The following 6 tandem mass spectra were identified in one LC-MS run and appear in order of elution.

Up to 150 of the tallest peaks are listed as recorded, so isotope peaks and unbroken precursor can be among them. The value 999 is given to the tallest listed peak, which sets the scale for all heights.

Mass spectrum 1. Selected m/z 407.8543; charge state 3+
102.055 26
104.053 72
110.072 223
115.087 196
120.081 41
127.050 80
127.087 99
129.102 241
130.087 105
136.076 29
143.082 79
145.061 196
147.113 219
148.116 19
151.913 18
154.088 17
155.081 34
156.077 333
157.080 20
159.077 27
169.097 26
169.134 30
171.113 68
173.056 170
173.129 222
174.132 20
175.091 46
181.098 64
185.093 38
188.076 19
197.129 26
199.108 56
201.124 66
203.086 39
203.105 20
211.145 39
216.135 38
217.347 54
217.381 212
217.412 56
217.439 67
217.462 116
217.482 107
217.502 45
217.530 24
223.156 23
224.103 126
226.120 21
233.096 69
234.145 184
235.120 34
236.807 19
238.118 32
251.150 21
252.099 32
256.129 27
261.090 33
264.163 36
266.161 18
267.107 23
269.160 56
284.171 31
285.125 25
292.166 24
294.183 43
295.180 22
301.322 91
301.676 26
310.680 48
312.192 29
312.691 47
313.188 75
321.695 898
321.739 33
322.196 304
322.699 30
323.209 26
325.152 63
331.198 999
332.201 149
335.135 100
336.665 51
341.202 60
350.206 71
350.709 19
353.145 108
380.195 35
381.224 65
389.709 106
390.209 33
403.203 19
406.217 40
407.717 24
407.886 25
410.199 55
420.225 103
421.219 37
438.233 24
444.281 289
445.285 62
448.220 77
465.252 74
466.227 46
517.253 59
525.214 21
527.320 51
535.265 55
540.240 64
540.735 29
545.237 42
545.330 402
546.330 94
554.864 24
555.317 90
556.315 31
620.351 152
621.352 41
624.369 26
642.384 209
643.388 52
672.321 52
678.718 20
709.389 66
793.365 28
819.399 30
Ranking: {"AAMEFHEHLH": "high"}
Mass error: +1.1 ppm; Explained intensity: 14%; Bonds covered: 7 of 9; Taxon: Mus musculus
Fragment annotation: imm E at 102.06, imm M at 104.05, imm H at 110.07, a2+ at 115.09, imm F at 120.08, b2+ at 143.08, y1+ at 156.08, y1+ 13C at 157.08, y2-H2O+ at 251.15, y2+ at 269.16, y5++ at 336.67, y3+ at 406.22, y6++ at 410.20, y4-H2O+ at 517.25, y4+ at 535.27, y8++ at 540.24, y5+ at 672.32, y6+ at 819.40

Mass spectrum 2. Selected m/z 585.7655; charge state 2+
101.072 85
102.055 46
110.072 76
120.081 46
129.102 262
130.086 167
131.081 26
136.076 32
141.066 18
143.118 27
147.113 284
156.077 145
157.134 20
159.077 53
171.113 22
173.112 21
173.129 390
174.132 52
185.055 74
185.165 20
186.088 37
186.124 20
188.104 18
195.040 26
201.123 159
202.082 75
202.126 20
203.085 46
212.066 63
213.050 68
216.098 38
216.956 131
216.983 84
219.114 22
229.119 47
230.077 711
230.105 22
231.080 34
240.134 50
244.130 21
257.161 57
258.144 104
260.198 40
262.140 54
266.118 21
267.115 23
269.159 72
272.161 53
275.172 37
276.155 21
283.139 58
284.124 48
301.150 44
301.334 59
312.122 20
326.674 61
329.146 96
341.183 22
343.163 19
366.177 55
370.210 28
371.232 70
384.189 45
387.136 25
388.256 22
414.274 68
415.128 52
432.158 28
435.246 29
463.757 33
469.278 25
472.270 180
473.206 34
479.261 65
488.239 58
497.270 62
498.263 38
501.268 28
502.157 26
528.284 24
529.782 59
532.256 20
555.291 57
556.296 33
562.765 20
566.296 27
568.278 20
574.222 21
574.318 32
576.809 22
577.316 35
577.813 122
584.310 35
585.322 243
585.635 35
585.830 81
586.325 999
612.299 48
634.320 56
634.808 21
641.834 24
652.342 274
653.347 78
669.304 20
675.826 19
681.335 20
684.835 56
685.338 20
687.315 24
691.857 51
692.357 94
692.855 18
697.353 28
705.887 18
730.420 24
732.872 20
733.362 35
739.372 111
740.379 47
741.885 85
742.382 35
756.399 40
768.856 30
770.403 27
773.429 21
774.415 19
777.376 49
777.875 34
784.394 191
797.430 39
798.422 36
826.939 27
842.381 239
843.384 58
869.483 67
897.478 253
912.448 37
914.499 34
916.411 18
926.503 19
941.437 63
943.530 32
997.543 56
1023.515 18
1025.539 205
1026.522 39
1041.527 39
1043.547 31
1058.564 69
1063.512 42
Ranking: {"DNVCSPGGATIH": "very high"}
Mass error: +2.5 ppm; Explained intensity: 26%; Bonds covered: 9 of 11
Fragment annotation: imm H at 110.07, y1+ at 156.08, int(GGA) at 186.09, a2+ at 202.08, b2-H2O+ at 212.07, b2-NH3+ at 213.05, b2+ at 230.08, b2+ 13C at 231.08, y2+ at 269.16, int(PGGA) at 283.14, a3+ at 301.15, b3-NH3+ at 312.12, y7++ at 326.67, b3+ at 329.15, y3+ at 370.21, int(PGGAT) at 384.19, b4-NH3+ at 415.13, b4+ at 432.16, int(PGGATI) at 497.27, y5+ at 498.26, b5-NH3+ at 502.16, y6+ at 555.29, y6+ 13C at 556.30, y7+ at 652.34, y7+ 13C at 653.35, y8+ at 739.37, y8+ 13C at 740.38, y9+ at 842.38, y9+ 13C at 843.38

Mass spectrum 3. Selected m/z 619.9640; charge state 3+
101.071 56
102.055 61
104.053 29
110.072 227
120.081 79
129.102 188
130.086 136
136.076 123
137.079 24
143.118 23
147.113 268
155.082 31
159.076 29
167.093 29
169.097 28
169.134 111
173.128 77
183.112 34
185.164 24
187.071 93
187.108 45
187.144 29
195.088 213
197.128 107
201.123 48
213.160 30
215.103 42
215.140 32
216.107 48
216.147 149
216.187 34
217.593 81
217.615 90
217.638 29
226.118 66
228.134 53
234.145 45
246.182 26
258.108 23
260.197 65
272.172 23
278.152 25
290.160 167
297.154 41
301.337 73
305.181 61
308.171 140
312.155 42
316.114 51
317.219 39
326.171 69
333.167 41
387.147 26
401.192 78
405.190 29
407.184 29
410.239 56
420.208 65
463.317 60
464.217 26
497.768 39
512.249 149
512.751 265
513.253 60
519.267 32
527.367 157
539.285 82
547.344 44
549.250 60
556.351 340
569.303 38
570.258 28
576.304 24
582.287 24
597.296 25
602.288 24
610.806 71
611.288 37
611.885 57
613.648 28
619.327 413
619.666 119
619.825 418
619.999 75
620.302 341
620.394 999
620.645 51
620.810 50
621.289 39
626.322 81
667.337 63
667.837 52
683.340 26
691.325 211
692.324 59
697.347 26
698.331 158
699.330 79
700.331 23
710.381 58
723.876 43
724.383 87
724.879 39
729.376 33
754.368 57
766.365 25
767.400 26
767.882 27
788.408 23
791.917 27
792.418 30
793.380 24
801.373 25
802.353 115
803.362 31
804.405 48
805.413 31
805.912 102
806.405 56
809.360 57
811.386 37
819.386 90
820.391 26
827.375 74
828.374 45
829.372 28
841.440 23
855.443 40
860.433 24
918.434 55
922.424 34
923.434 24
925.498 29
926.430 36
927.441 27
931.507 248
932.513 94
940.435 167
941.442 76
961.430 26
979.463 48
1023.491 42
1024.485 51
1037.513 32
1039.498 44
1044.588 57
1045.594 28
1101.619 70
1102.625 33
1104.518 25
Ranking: {"PGAALESGAGEVQAAEDASK": "very high"}
Mass error: -2.7 ppm; Explained intensity: 22%; Bonds covered: 17 of 19; Taxon: Mus musculus
Fragment annotation: imm Q at 101.07, imm E at 102.06, y1-H2O+ at 129.10, y1-NH3+ at 130.09, y1+ at 147.11, b2+ at 155.08, b3+ at 226.12, y2+ at 234.15, int(AGE) at 258.11, b4+ at 297.15, y3+ at 305.18, int(AED) at 316.11, int(AAED) at 387.15, y8-H2O++ at 401.19, b5+ at 410.24, y4+ at 420.21, b6+ at 539.29, y5+ at 549.25, b7+ at 626.32, b8+ at 683.34, y7+ at 691.33, y7+ 13C at 692.32, b9+ at 754.37, b10-H2O+ at 793.38, y8-H2O+ at 801.37, y8-NH3+ at 802.35, y8-NH3+ 13C at 803.36, b10+ at 811.39, y8+ at 819.39, y8+ 13C at 820.39, b11-H2O+ at 922.42, b11-H2O+ 13C at 923.43, b11+ at 940.44, b11+ 13C at 941.44, b12+ at 1039.50, y11+ at 1104.52

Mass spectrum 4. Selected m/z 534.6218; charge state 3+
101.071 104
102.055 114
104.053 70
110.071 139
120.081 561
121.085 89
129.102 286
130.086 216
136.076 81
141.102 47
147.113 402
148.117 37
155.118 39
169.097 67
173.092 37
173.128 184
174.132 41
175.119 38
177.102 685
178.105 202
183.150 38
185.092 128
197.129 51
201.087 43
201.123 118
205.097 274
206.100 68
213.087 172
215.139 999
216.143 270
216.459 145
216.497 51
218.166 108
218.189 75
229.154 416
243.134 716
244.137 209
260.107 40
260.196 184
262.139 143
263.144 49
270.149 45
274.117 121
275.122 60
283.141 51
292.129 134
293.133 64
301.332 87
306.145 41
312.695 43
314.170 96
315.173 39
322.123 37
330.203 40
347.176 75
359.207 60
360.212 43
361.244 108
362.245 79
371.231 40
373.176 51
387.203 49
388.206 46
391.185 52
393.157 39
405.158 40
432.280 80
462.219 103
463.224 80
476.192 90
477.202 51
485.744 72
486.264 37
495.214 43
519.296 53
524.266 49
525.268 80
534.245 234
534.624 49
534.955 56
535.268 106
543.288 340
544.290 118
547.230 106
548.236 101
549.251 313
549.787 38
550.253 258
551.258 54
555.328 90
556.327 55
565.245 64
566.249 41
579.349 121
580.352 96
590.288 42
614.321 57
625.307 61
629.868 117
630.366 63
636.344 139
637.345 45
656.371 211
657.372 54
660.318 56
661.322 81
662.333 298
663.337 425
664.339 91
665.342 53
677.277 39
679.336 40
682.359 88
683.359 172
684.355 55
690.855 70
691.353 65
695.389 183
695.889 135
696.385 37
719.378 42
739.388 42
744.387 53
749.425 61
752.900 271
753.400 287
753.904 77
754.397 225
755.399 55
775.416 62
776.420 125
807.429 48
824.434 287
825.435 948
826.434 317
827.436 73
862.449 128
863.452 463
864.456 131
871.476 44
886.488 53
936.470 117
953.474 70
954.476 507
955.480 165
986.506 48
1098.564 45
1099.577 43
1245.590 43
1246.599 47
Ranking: {"PDMTIRQQIMQLK": "high"}
Mass error: +0.4 ppm; Explained intensity: 17%; Bonds covered: 8 of 12; Taxon: Mus musculus
Fragment annotation: imm Q at 101.07, imm M at 104.05, y1-H2O+ at 129.10, y1-NH3+ at 130.09, y1+ at 147.11, y1+ 13C at 148.12, a2+ at 185.09, b2+ at 213.09, y2+ at 260.20, y3-NH3+ at 371.23, b8++ at 485.74, y4+ at 519.30, precursor+++ at 534.62, precursor+++ 13C at 534.96, y9++ at 579.35, y10++ at 629.87, y10++ 13C at 630.37, y11++ at 695.39, y11++ 13C at 695.89, y11++ 13C2 at 696.39, b12-H2O++ at 719.38, y12-NH3++ at 744.39, y12++ at 752.90, y12++ 13C at 753.40, y12++ 13C2 at 753.90, y7-NH3+ at 871.48

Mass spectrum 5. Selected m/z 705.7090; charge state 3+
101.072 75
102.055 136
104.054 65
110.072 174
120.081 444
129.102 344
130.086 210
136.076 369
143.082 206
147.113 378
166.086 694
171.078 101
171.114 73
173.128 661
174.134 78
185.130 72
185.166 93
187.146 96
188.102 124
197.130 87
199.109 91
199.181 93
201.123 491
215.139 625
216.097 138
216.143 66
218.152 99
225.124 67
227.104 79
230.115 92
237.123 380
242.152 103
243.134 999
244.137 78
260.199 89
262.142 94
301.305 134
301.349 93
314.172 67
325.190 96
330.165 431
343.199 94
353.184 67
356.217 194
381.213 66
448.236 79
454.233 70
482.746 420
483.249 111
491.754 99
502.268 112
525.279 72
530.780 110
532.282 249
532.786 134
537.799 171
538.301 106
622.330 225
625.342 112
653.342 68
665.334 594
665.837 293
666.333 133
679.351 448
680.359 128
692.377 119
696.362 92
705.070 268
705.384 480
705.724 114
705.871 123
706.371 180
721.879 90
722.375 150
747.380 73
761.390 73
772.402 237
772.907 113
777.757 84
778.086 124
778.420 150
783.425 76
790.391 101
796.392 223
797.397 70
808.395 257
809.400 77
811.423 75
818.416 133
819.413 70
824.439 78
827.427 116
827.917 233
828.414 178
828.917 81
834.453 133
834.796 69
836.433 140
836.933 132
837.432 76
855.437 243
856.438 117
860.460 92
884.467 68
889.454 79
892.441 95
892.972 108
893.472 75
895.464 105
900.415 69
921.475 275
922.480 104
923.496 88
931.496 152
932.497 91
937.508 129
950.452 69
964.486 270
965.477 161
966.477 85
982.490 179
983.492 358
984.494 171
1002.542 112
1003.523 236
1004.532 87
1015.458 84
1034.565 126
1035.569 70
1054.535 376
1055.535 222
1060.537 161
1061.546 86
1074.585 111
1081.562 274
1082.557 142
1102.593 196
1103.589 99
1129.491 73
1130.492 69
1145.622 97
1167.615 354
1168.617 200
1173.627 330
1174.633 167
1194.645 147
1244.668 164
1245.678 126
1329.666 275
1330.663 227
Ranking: {"SLEIQTLPTALDRVEGEDK as its M+1 isotope": "high"}
Explained intensity: 26%; Bonds covered: 9 of 18; Taxon: Mus musculus
Fragment annotation: imm Q at 101.07, imm E at 102.06, y1-H2O+ at 129.10, y1-NH3+ at 130.09, y1+ at 147.11, a2+ at 173.13, a2+ 13C at 174.13, b2+ at 201.12, y2+ at 262.14, b3+ at 330.17, int(IQT) at 343.20, int(LEI) at 356.22, y12++ at 665.33, y12++ 13C at 665.84, y12++ 13C2 at 666.33, y13++ at 721.88, y13++ 13C at 722.38, y14++ at 772.40, y14++ 13C at 772.91, y15-H2O++ at 827.43, y15-NH3++ at 827.92, y15-NH3++ 13C at 828.41, y15-NH3++ 13C2 at 828.92, y15++ at 836.43, y15++ 13C at 836.93, y15++ 13C2 at 837.43, y16-NH3++ at 884.47, y16++ at 892.97, y16++ 13C at 893.47, y9+ at 1060.54, y9+ 13C at 1061.55, y12+ at 1329.67, y12+ 13C at 1330.66

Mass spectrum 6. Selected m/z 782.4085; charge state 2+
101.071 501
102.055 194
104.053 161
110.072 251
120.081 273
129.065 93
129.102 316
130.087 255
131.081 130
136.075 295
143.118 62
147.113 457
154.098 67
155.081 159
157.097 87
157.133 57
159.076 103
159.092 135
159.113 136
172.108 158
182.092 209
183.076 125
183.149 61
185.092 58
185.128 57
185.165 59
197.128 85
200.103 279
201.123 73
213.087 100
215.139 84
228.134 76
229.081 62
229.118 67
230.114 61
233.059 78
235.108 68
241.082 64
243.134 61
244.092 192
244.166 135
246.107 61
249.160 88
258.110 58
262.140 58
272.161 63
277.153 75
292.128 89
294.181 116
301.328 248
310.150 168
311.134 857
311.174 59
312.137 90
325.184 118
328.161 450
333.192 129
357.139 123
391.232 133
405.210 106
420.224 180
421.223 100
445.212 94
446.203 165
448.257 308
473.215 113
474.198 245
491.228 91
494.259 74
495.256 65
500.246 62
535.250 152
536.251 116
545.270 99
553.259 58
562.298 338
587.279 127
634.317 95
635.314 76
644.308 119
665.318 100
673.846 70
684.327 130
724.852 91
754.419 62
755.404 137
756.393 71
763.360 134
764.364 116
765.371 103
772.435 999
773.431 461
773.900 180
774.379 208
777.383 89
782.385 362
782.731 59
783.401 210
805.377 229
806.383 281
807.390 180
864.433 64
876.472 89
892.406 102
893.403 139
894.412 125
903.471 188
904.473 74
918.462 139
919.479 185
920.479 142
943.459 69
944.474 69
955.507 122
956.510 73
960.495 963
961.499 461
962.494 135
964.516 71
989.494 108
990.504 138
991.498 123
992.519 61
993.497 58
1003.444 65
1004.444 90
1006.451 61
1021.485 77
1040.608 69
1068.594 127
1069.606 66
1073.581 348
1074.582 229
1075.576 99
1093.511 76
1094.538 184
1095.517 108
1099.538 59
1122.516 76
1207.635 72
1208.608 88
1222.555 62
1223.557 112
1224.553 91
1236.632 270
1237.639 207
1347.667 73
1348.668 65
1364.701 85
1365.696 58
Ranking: {"QAQYLGMPINGPFK": "high"}
Mass error: +7.0 ppm; Explained intensity: 50%; Bonds covered: 11 of 13
Fragment annotation: a1+ at 101.07, imm M at 104.05, imm F at 120.08, y1-H2O+ at 129.10, y1-NH3+ at 130.09, imm Y at 136.08, y1+ at 147.11, int(GP) at 155.08, a2+ at 172.11, b2-H2O+ at 182.09, b2-NH3+ at 183.08, b2+ at 200.10, int(IN) at 228.13, y2-NH3+ at 277.15, int(QY) at 292.13, y2+ at 294.18, b3-H2O+ at 310.15, b3-NH3+ at 311.13, b3-NH3+ 13C at 312.14, int(PIN) at 325.18, b3+ at 328.16, y3+ at 391.23, int(QYL) at 405.21, y4+ at 448.26, b4-H2O+ at 473.22, b4-NH3+ at 474.20, b4+ at 491.23, y5-NH3+ at 545.27, y5+ at 562.30, b5-NH3+ at 587.28, b6-NH3+ at 644.31, y7-NH3+ at 755.40, y7+ at 772.44, y7+ 13C at 773.43, y8+ at 903.47, y8+ 13C at 904.47, y9+ at 960.50, y9+ 13C at 961.50, y9+ 13C2 at 962.49, y10+ at 1073.58, y10+ 13C at 1074.58, y10+ 13C2 at 1075.58, y12-NH3+ at 1347.67, y12-NH3+ 13C at 1348.67, y12+ at 1364.70, y12+ 13C at 1365.70

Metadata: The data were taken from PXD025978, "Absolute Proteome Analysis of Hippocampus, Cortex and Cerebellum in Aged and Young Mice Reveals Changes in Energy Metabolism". The sample was taken from Mus musculus. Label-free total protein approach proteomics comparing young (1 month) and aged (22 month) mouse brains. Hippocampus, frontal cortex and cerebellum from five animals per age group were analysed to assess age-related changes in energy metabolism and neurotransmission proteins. Digestion: trypsin. Acquired on Q Exactive HF with HCD.